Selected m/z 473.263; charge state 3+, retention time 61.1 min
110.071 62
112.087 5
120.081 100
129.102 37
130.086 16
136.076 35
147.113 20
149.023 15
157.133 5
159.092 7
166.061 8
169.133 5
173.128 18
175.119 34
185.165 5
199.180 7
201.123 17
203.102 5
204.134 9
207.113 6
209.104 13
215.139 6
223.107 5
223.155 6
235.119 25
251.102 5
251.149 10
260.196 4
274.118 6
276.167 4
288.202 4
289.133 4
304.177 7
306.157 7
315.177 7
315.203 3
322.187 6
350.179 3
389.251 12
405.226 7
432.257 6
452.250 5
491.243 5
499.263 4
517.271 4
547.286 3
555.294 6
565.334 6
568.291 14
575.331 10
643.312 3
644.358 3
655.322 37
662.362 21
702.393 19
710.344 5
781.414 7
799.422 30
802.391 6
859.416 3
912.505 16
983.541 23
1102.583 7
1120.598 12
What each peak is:
175.119 → y1 +R
276.167 → y2 +T
389.251 → y3 +I
575.331 → y4 +W
662.362 → y5 +S
799.422 → y6 +H
912.505 → y7 +L
983.541 → y8 +A
1120.598 → y9 +H
201.123 → b2 +LS
781.414 → y6-H2O
1102.583 → y9-H2O
173.128 → a2
306.157 → internal PHA
322.187 → internal HAL
110.071 → H immonium
112.087 → R-NH3 immonium
159.092 → W immonium
First choice: LSPHALHSWITR
Est. probability: 99%
Chemical formula: C65H100N20O16
Theoretical neutral mass: 1416.7626 Da
Share of listed intensity explained: 36%
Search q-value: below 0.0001
Protein's organism: Schistosoma mansoni

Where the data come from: The sample was taken from Schistosoma mansoni. Peptides were generated by digestion with trypsin.